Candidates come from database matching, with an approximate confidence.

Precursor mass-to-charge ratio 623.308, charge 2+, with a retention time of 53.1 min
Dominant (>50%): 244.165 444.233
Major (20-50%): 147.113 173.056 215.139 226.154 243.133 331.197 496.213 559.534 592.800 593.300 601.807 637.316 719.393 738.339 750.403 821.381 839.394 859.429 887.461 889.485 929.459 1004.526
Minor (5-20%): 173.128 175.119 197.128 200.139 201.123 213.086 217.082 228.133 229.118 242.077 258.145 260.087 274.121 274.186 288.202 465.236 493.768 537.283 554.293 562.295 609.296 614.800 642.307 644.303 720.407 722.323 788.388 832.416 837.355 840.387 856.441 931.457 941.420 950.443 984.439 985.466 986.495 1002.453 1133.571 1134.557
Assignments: 147.113 (y1 +K), 244.165 (y2 +P), 637.316 (y5 +ETY), 750.403 (y6 +L), 887.461 (y7 +H), 444.233 (y7++), 493.768 (y8++ +V), 537.283 (y9++ +S), 173.056 (b1 +(carb)-E), 260.087 (b2 +S), 496.213 (b4 +VH), 609.296 (b5 +L), 738.339 (b6 +E), 839.394 (b7 +T), 1002.453 (b8 +Y), 226.154 (y2-H2O), 242.077 (b2-H2O), 821.381 (b7-H2O), 984.439 (b8-H2O), 614.800 (prec-NH3++), 215.139 (internal LE-CO), 243.133 (internal LE)
Best match: (carb)-ESVHLETYPK
Probability correct: 99%
Theoretical neutral mass: 1244.6037 Da | Organism: Homo sapiens | Neutral mass: 1244.601 Da | Stretches of unproven order: none

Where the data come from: Sample organism: Homo sapiens. Experimental condition: strain: NB4; material: cells; medium: RPMI-1640; method: label-free nanoLC-MS/MS, Q Exactive, Top10 HCD. The enzyme used for digestion was trypsin. Fragmentation by HCD.